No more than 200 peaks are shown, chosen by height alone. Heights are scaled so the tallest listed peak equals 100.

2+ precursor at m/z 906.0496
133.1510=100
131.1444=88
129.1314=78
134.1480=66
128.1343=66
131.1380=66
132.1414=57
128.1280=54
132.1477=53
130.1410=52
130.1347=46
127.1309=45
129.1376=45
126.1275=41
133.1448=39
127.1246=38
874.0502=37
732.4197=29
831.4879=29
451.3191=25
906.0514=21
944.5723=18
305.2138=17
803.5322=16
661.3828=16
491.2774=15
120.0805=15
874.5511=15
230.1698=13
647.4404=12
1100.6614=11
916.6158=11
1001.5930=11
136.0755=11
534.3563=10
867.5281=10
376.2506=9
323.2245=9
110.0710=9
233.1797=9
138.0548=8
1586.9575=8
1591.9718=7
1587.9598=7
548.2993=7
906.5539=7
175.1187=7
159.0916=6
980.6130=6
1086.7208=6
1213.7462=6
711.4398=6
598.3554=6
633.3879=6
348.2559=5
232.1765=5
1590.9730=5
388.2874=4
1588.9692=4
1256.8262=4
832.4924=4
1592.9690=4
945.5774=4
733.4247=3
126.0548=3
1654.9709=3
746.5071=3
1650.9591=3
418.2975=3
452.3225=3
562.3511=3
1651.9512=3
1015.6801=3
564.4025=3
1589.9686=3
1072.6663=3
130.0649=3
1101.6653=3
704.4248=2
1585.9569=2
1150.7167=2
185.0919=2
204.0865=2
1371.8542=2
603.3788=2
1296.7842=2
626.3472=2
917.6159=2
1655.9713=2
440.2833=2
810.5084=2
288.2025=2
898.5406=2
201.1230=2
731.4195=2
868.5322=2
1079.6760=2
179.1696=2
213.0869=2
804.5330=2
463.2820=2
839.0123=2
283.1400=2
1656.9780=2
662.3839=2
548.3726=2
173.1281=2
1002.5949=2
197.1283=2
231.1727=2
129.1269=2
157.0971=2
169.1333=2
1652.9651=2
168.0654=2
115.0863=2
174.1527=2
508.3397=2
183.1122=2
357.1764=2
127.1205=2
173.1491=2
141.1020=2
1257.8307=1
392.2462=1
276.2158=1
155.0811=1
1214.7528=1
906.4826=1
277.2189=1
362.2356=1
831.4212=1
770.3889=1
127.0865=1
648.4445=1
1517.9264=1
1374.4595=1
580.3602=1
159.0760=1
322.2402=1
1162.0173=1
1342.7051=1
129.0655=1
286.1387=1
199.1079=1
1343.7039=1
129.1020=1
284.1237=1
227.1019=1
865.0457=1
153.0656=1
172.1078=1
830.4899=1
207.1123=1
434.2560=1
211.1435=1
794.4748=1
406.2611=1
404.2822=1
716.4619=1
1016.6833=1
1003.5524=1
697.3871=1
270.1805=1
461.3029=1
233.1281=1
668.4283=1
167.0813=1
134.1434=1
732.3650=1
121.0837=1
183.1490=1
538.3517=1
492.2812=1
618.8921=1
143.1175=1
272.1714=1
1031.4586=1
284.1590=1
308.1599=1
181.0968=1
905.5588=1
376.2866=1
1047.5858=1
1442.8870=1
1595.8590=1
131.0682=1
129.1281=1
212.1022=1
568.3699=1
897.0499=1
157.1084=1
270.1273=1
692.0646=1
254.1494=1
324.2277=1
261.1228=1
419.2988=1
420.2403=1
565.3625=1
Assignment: (+304.21)-ADGLAVIGVLM(+15.99)K(+304.21), 0.99
Intensity explained: 83%
Backbone bonds with an ion: 11 of 11
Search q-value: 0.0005
Protein match: Carbonic anhydrase 1 (CA1, P00915)
Protein's organism: Homo sapiens
Observed mass: 1810.085 Da
Annotation:
133.1510  reporter
131.1444  reporter
129.1314  reporter
134.1480  reporter
128.1343  reporter
131.1380  reporter
132.1414  reporter
128.1280  reporter
132.1477  reporter
130.1410  reporter
130.1347  reporter
127.1309  reporter
129.1376  reporter
126.1275  reporter
133.1448  reporter
127.1246  reporter
874.0502  prec-CH4SO++
732.4197  b5+
831.4879  b6+
451.3191  y1+
906.0514  prec++
944.5723  b7+
305.2138  whole tag
803.5322  y5-CH4SO+
661.3828  b4+
491.2774  b2+
874.5511  prec-CH4SO++ isotope
647.4404  y3-CH4SO+
1100.6614  b9+
916.6158  y6-CH4SO+
1001.5930  b8+
534.3563  y2-CH4SO+
867.5281  y5+
376.2506  b1+
548.2993  b3+
906.5539  prec++ isotope
980.6130  y6+
1086.7208  y8-CH4SO+
1213.7462  b10+
711.4398  y3+
598.3554  y2+
633.3879  a4+
348.2559  a1+
1256.8262  y10-CH4SO+
832.4924  b6+ isotope
945.5774  b7+ isotope
733.4247  b5+ isotope
746.5071  y4-CH4SO+
452.3225  y1+ isotope
1015.6801  y7-CH4SO+
1072.6663  a9+
1101.6653  b9+ isotope
704.4248  a5+
1150.7167  y8+
1371.8542  y11-CH4SO+
1296.7842  b11-CH4SO+
917.6159  y6-CH4SO+ isotope
810.5084  y4+
868.5322  y5+ isotope
1079.6760  y7+
804.5330  y5-CH4SO+ isotope
463.2820  a2+
662.3839  b4+ isotope
1002.5949  b8+ isotope
129.1269  reporter
357.1764  internal DGLA
127.1205  reporter
1257.8307  y10-CH4SO+ isotope
1214.7528  b10+ isotope
648.4445  y3-CH4SO+ isotope
286.1387  internal DGL
1016.6833  y7-CH4SO+ isotope
270.1805  internal VIG
134.1434  reporter
492.2812  b2+ isotope
129.1281  reporter
897.0499  prec-H2O++

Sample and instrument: Material from Homo sapiens was analysed. Enzyme: trypsin. The mass spectrometer used was Orbitrap Exploris 480, with HCD as the fragmentation method.